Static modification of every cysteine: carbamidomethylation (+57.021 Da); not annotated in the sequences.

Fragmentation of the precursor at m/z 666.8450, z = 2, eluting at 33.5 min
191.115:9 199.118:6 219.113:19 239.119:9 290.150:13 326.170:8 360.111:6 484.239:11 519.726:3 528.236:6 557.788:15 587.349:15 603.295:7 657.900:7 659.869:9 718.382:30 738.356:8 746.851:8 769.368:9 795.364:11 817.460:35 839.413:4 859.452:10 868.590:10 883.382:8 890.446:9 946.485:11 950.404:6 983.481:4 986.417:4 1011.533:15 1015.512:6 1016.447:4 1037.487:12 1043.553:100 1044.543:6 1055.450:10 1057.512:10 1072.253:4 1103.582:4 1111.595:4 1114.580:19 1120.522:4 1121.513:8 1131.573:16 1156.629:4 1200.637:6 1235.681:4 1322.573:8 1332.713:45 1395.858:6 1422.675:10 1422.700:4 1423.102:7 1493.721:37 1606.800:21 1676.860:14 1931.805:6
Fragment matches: 191.115 a2, 219.113 b2, 290.150 b3, 326.170 internal PEV, 557.788 y10 2+, 587.349 y5, 718.382 y6, 817.460 y7, 946.485 y8, 1043.553 y9, 1044.543 y9 isotope, 1114.580 y10
ID: FAAPEVMVEAIR
How sure: high, 99%
Modifications: none | Elemental formula: C60H97N15O17S | Share of listed intensity explained: 40%

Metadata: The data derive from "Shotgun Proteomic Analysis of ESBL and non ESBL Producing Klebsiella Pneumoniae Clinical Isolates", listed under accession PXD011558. Source species: Klebsiella pneumoniae subsp. pneumoniae KP5-1. Shotgun proteomics of clinical Klebsiella pneumoniae isolates, comparing isolates that produce extended-spectrum beta-lactamase (ESBL) with non-producers. Proteins reduced with DTT, alkylated with iodoacetamide and digested overnight with trypsin at 37°C; analysed by shotgun LC-MS/MS on a TripleTOF 5600. The sample was digested using trypsin. MS instrument: TripleTOF 5600.